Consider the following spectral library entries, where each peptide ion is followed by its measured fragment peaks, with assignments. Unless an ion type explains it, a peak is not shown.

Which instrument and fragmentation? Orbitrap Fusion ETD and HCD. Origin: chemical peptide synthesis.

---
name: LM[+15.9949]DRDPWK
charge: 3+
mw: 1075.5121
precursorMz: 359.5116
mass_to_charge: [129.102, 130.086, 147.113, 159.092, 333.193, 387.162, 408.704, 430.245, 450.222, 482.222, 482.723, 534.198]
intensity: [6128, 5913, 5884, 6260, 4570, 4116, 1062, 10000, 2703, 1198, 1320, 8467]
label: ["y1-H2O", "y1-NH3", "y1", "imm W", "y2", "int. DRD", "y6(2+)", "y3", "y7-CH4SO(2+)", "y7(2+)", "y7(2+) 13C", "int. M[+15.9949]DRD"]
Reliability: confident